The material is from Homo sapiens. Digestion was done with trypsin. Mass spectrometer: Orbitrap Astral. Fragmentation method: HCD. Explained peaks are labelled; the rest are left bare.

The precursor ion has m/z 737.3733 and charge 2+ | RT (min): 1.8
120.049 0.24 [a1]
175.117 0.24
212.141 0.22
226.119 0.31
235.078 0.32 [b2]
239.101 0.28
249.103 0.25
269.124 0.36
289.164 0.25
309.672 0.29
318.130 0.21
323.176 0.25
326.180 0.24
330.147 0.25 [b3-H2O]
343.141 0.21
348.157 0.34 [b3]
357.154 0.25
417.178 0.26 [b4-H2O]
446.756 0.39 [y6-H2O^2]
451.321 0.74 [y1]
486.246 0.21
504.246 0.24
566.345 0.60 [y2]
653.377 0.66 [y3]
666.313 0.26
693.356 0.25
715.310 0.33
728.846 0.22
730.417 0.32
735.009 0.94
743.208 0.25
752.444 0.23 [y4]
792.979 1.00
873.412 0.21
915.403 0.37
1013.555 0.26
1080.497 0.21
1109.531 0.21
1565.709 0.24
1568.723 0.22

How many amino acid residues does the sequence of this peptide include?
The peptide has 11 residues.

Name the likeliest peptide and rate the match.
M[Oxidation]SISEGTVSDK[TMTpro]
Confidence in the match: 99%

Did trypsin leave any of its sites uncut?
No missed cleavages.